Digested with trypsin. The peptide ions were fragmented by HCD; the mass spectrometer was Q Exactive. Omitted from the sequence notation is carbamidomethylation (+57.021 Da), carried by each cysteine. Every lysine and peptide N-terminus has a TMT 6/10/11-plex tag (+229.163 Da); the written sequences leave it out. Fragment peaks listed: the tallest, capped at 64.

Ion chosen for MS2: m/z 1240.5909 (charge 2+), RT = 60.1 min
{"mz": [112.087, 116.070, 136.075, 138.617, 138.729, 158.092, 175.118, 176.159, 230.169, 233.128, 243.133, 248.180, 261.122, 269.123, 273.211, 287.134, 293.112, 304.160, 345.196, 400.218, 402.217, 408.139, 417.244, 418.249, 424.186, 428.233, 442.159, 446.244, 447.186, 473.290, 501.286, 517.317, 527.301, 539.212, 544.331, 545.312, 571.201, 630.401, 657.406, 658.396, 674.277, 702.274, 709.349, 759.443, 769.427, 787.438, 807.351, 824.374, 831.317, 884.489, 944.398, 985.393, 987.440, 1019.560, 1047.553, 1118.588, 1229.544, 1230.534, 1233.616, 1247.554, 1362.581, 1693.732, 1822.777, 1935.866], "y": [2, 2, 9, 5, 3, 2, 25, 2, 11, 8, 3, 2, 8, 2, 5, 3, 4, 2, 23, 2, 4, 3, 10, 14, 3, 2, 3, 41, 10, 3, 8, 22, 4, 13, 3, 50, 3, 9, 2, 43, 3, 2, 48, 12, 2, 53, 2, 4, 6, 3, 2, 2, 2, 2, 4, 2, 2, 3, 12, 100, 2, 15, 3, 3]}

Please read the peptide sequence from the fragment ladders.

At charge 2+, a precursor m/z of 1240.5909 gives a neutral mass of 2479.167 Da.

y ladder (C-terminus first), start = water + proton (19.018):
y1 175.118: +156.100 = R
y2 304.160: +129.042 = E
y3 417.244: +113.084 = L/I
y5 709.349: +292.105 = tentatively E + Y, order unknown
y6 824.374: +115.025 = D
y7 987.440: +163.066 = Y
y9 1247.554: +260.114 = tentatively L/I + M(+15.99), or P + Y, order unknown
y10 1362.581: +115.027 = D
y? 1693.732: +331.151 = a gap that this step does not resolve
y? 1822.777: +129.045 = E
y? 1935.866: +113.089 = L/I
Difference between MH+ and the last y ion: 544.31 = a gap that this step does not resolve

b ladder, read from the N-terminal end, beginning with a proton (1.007):
b1 345.196: +344.189 = D with the terminal +229.16
b2 446.244: +101.048 = T
b3 545.312: +99.068 = V
b4 658.396: +113.084 = L/I
b5 787.438: +129.042 = E
b6 884.489: +97.051 = P
b7 1047.553: +163.064 = Y
b8 1118.588: +71.035 = A
b9 1233.616: +115.028 = D

So far the sequence reads DTVLEPYAD<gap 260.114>YD<gap 292.105>LER, with masses in place of the unread parts. L = Leu or Ile.

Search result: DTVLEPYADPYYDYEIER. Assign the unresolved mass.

260.114: PY, 260.116 by calculation
292.105: YE, 292.106 by calculation
Whole peptide: calculated 2479.163 Da, measured 2479.167.

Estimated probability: 99%
Annotation: 175.118 (y1 +R) | 304.160 (y2 +E) | 417.244 (y3 +I) | 709.349 (y5 +YE) | 824.374 (y6 +D) | 987.440 (y7 +Y) | 1247.554 (y9 +PY) | 1362.581 (y10 +D) | 1693.732 (y13 +PYA) | 1822.777 (y14 +E) | 1935.866 (y15 +L) | 345.196 (b1 +D) | 446.244 (b2 +T) | 545.312 (b3 +V) | 658.396 (b4 +L) | 787.438 (b5 +E) | 884.489 (b6 +P) | 1047.553 (b7 +Y) | 1118.588 (b8 +A) | 1233.616 (b9 +D) | 158.092 (y1-NH3) | 287.134 (y2-NH3) | 400.218 (y3-NH3) | 807.351 (y6-NH3) | 1229.544 (y9-H2O) | 1230.534 (y9-NH3) | 428.233 (b2-H2O) | 527.301 (b3-H2O) | 769.427 (b5-H2O) | 418.249 (a2) | 517.317 (a3) | 630.401 (a4) | 759.443 (a5) | 1019.560 (a7) | 233.128 (PY-CO internal) | 243.133 (LE internal) | 261.122 (PY internal) | 293.112 (YE internal) | 408.139 (DYE internal) | 424.186 (PYY internal) | 442.159 (YYD internal) | 447.186 (PYAD internal) | 539.212 (DPYY internal) | 571.201 (YDYE internal) | 702.274 (PYYDY internal) | 831.317 (PYYDYE internal) | 112.087 (R-NH3 immonium) | 136.075 (Y immonium) | 230.169 (whole tag)